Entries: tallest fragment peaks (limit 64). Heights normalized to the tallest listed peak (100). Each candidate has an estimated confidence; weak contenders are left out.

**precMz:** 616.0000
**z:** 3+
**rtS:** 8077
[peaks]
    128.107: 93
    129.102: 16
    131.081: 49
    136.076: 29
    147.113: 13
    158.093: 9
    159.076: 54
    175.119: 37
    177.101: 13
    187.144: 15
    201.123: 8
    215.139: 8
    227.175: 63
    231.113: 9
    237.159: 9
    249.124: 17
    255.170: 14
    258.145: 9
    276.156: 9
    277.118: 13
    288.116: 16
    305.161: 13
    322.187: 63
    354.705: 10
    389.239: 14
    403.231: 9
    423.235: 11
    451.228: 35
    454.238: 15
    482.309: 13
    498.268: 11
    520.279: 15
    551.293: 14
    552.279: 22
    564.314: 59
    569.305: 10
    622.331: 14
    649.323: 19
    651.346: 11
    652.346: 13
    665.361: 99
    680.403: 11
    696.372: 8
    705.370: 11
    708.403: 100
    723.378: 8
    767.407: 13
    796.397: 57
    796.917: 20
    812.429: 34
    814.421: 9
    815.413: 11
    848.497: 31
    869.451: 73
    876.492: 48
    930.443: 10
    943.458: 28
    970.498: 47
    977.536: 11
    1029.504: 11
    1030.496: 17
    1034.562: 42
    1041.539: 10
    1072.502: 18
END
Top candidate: [Acetyl]-LVARPEPATGFTLEFR
Confidence: 85%
Other candidates: none in contention
Formula: C85H132N22O24
Precursor mass error: -0.2 ppm
Bonds covered: 12 of 15
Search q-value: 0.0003
Neutral mass: 1844.978 Da
What each peak is: y1 (175.119), y2 (322.187), y3 (451.228), y4 (564.314), y5 (665.361), y6 (812.429), y7 (869.451), y8 (970.498), y9 (1041.539), b2 (255.170), b4 (482.309), b6 (708.403), b6(2+) (354.705), b7(2+) (403.231), b8 (876.492), b9 (977.536), b10 (1034.562), y1-NH3 (158.093), y2-NH3 (305.161), b2-H2O (237.159), a1 (128.107), a2 (227.175), a8 (848.497), internal-TG-CO (131.081), internal-TG (159.076), internal-TL-CO (187.144), internal-TL (215.139), internal-FT-H2O (231.113), internal-FT (249.124), internal-EF (277.118), internal-ARPE (454.238)

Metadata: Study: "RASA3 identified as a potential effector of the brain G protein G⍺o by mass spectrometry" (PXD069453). The sample was sourced from Mus musculus. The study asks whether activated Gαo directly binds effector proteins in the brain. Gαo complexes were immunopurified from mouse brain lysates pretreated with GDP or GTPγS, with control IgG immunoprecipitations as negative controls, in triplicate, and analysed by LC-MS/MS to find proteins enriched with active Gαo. Sample conditions: material: whole brain lysate immunoprecipitate; treatment: anti-Gαo IP, GTPγS; dose: 100 µM nucleotide; extract: gel plug in-gel tryptic digest. The digestion used trypsin. The mass spectrometer used was Q Exactive Plus, with HCD as the fragmentation method.